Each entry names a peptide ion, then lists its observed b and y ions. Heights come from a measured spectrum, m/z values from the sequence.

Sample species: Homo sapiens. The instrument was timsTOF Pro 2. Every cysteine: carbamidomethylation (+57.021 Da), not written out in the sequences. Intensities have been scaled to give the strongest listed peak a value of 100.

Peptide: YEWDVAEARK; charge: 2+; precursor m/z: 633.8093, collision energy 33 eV
-----
293.113/53 "b2"
303.214/6 "y2"
374.251/13 "y3"
479.193/27 "b3"
503.294/32 "y4"
574.331/86 "y5"
594.219/23 "b4"
673.399/58 "y6"
693.288/13 "b5"
764.325/7 "b6"
788.426/62 "y7"
893.368/6 "b7"
964.405/5 "b8"
974.505/100 "y8"
1103.548/16 "y9"
1120.506/2 "b9"
-----

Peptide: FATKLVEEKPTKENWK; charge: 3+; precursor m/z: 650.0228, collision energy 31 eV
-----
330.708/70 "b6^2"
395.229/48 "b7^2"
515.788/55 "y8^2"
580.309/100 "y9^2"
644.830/49 "y10^2"
660.408/80 "b6"
751.417/54 "b13^2"
789.451/92 "b7"
814.954/56 "y13^2"
901.478/98 "b15^2"
902.473/28 "y7"
918.493/92 "b8"
1030.568/54 "y8"
1159.611/33 "y9"
1288.653/35 "y10"
-----

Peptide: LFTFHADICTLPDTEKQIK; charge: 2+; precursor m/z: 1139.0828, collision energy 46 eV
-----
388.255/48 "y3"
516.350/99 "y4"
746.441/48 "y6"
958.520/25 "y8"
1071.604/78 "y9"
1105.514/100 "b9"
1172.652/48 "y10"
1631.831/26 "y14"
-----